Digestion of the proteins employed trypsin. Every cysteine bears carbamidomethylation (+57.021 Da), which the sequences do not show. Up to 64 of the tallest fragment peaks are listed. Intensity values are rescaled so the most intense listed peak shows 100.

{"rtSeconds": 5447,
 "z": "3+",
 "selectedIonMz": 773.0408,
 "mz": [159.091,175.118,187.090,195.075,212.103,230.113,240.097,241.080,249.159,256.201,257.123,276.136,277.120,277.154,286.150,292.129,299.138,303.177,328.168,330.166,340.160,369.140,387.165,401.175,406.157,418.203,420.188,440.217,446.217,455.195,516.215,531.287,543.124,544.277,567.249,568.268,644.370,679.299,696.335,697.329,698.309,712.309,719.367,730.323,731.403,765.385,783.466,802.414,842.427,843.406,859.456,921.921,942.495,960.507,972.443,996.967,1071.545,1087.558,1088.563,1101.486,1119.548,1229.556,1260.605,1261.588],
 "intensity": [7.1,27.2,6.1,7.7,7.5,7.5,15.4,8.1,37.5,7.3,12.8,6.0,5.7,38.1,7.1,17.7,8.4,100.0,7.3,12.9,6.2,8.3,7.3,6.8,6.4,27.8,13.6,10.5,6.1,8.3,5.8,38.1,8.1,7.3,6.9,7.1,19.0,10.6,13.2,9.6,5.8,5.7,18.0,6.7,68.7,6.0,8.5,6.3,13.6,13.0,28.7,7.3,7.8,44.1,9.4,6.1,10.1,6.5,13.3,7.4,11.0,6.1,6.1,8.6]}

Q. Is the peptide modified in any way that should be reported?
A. No, none to report.

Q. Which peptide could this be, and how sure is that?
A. IYYQQFEEQQTQSLIDQR (prob. 0.99)

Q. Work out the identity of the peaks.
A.
* 175.118 = y1
* 212.103 = int. QT-H2O
* 230.113 = int. QT
* 249.159 = a2
* 257.123 = int. QQ
* 276.136 = int. QF
* 277.120 = int. FE
* 277.154 = b2
* 286.150 = y2-NH3
* 292.129 = int. YQ
* 303.177 = y2
* 401.175 = y3-NH3
* 406.157 = int. FEE
* 418.203 = y3
* 420.188 = int. YQQ
* 440.217 = b3
* 531.287 = y4
* 644.370 = y5
* 696.335 = b5
* 731.403 = y6
* 842.427 = y7-NH3
* 843.406 = b6
* 859.456 = y7
* 942.495 = y8-H2O
* 960.507 = y8
* 972.443 = b7
* 1071.545 = y9-NH3
* 1088.563 = y9
* 1101.486 = b8

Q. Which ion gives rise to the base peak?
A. m/z 303.177 represents y2, namely the last 2 residues (QR), charge 1+.

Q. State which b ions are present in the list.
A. b2, b3, b5, b6, b7 and b8.